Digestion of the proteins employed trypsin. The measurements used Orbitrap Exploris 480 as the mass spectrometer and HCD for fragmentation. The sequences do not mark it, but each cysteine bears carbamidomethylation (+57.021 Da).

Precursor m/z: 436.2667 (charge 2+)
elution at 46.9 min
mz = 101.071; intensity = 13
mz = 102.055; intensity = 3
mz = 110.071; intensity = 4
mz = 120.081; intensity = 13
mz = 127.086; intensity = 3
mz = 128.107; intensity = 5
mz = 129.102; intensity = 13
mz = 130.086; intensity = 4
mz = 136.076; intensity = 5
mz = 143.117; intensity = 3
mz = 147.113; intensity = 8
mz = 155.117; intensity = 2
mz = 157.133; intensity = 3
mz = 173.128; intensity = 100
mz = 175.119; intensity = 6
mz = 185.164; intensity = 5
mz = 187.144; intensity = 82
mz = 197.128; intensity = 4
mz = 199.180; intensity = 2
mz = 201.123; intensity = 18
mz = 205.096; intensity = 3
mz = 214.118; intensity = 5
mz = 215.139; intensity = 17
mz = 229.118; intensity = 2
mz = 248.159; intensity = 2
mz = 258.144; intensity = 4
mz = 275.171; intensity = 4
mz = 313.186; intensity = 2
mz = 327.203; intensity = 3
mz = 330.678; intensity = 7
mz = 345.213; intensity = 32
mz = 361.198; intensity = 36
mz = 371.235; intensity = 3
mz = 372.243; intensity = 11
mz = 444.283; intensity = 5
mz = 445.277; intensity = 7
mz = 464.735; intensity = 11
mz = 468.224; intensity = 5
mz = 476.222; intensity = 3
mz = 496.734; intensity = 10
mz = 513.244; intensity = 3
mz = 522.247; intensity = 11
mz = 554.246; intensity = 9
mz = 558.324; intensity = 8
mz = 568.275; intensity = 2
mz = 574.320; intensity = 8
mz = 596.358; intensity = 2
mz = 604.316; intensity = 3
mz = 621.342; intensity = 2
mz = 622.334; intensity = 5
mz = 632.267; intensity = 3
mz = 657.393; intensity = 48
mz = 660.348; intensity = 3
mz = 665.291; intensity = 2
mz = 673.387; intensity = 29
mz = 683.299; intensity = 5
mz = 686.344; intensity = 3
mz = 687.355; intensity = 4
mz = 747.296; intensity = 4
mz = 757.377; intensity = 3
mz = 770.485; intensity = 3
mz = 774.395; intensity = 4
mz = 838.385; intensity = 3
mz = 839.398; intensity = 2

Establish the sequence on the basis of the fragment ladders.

For the precursor at m/z 436.2667 in charge state 2+, the neutral mass is 870.519 Da.

Reading the y ions from the C-terminus, with water plus a proton (19.018) as the start:
y1 147.113: +128.095 = K
y2 248.159: +101.046 = T
y3 345.213: +97.054 = P
y4 444.283: +99.070 = V
y5 558.324: +114.041 = N
y6 657.393: +99.069 = V
Last y ion to MH+: 214.13 = a gap that could be L/I + T

The steps fix <gap 214.13>VNVPTK, where a mass stands for residues that they leave open.

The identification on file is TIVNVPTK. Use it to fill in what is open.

- TI: calculated 214.132, observed 214.13
Total: 870.517 Da calculated, 870.519 Da from the precursor.

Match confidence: confident
Annotation:
* 129.10 = y1-H2O
* 130.09 = y1-NH3
* 147.11 = y1
* 187.14 = a2
* 197.13 = b2-H2O
* 215.14 = b2
* 248.16 = y2
* 313.19 = VNV internal
* 327.20 = y3-H2O
* 345.21 = y3
* 444.28 = y4
* 558.32 = y5
* 657.39 = y6